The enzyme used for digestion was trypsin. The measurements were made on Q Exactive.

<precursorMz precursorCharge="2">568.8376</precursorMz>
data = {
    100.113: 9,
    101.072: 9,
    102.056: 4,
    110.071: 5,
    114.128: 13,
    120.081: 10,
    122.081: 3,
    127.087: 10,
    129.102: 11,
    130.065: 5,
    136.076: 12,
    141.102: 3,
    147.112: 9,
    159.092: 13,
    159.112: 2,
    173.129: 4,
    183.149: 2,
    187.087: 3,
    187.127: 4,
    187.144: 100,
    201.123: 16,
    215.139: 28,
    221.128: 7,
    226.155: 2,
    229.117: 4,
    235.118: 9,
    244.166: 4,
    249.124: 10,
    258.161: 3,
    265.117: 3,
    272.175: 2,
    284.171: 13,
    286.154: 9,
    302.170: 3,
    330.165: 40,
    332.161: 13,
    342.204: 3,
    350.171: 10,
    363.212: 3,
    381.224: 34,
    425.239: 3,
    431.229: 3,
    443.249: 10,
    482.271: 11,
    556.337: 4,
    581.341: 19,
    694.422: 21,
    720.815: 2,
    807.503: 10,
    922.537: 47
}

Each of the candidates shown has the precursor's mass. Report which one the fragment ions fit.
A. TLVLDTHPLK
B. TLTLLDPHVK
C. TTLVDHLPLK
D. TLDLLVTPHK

The answer is D. Matched b and y ions: 3 for A, 3 for B, 1 for C and 12 for D.

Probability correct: 99%
Labelled peaks: imm H at 110.071, y1-H2O at 129.102, y1 at 147.112, internal VT-CO at 173.129, a2 at 187.144, internal VT at 201.123, b2 at 215.139, internal LD at 229.117, internal PH at 235.118, y2 at 284.171, a3 at 302.170, b3 at 330.165, internal LDL at 342.204, y3-H2O at 363.212, y3 at 381.224, b4-H2O at 425.239, b4 at 443.249, y4 at 482.271, b5 at 556.337, y5 at 581.341, y6 at 694.422, y7 at 807.503, y8 at 922.537